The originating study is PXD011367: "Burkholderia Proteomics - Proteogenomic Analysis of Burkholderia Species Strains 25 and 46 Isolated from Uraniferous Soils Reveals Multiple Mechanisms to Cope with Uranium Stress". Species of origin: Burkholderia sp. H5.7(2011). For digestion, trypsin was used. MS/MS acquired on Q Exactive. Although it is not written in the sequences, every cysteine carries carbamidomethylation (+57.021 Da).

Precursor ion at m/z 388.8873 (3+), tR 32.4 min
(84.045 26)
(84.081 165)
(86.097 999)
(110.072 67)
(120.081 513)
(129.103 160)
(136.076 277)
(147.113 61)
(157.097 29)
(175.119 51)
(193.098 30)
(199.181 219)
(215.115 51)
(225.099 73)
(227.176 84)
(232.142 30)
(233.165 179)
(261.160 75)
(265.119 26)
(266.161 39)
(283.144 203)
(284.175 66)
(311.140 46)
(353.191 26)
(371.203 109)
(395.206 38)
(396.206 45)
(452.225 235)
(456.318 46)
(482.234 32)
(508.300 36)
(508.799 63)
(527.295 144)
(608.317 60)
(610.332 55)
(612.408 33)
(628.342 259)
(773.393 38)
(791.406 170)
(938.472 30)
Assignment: ILFYTGVSHK
Estimated probability: 99%
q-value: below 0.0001
Measured neutral mass: 1163.640 Da
Ion assignments:
(84.045 26) ?
(84.081 165) imm K-NH3
(86.097 999) imm L/I
(110.072 67) imm H
(120.081 513) imm F
(129.103 160) y1-H2O
(136.076 277) imm Y
(147.113 61) y1
(157.097 29) int. GV
(175.119 51) ?
(193.098 30) ?
(199.181 219) a2
(215.115 51) ?
(225.099 73) int. SH
(227.176 84) b2
(232.142 30) ?
(233.165 179) int. LF-CO
(261.160 75) int. LF
(265.119 26) int. YT
(266.161 39) y2-H2O
(283.144 203) int. FY-CO
(284.175 66) y2
(311.140 46) int. FY
(353.191 26) y3-H2O
(371.203 109) y3
(395.206 38) ?
(396.206 45) y7++
(452.225 235) ?
(456.318 46) ?
(482.234 32) ?
(508.300 36) ?
(508.799 63) ?
(527.295 144) y5
(608.317 60) ?
(610.332 55) y6-H2O
(612.408 33) ?
(628.342 259) y6
(773.393 38) y7-H2O
(791.406 170) y7
(938.472 30) y8